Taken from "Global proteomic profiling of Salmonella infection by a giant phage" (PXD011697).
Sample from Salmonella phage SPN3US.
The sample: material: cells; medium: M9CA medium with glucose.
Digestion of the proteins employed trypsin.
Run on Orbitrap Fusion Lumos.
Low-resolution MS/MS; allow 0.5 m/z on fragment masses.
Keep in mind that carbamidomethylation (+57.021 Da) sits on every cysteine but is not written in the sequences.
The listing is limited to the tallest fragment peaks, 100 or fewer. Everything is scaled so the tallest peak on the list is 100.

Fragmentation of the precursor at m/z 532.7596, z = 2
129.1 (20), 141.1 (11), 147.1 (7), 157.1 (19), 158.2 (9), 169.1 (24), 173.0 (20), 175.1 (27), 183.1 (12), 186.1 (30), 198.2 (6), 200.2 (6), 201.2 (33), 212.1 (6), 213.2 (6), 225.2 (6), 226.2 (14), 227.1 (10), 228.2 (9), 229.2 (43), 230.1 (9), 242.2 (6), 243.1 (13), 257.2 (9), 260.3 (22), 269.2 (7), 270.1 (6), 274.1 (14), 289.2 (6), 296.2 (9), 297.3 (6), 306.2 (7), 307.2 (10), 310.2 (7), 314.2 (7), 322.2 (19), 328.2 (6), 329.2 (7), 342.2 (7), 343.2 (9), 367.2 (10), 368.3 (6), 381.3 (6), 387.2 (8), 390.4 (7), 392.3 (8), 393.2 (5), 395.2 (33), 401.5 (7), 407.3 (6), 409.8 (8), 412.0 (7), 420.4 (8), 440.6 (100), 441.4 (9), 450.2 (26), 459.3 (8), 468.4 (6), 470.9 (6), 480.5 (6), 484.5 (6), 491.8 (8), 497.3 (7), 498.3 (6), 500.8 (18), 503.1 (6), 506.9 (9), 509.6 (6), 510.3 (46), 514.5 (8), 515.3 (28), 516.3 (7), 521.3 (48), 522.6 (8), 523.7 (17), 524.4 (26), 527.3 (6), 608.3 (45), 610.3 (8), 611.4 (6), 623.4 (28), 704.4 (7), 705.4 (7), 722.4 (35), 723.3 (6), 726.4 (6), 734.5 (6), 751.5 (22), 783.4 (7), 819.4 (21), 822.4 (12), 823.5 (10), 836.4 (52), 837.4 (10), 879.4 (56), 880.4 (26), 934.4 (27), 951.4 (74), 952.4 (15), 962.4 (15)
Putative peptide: IDNNSAQFR
Reliability: confident
Competing matches: none
Calculated mass: 1063.5047 Da
Mass error: -0.0 ppm
Explained intensity: 35%
Bond coverage: 8 of 8
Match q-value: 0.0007
Observed mass: 1063.505 Da
Assignments: 175.1 y1 | 322.2 y2 | 450.2 y3 | 521.3 y4 | 608.3 y5 | 722.4 y6 | 836.4 y7 | 951.4 y8 | 229.2 b2 | 343.2 b3 | 157.1 y1-18 | 704.4 y6-18 | 819.4 y7-17 | 934.4 y8-17 | 527.3 b5-17 | 201.2 a2 | 523.7 p-18^2 | 723.3 y6 13C | 837.4 y7 13C | 952.4 y8 13C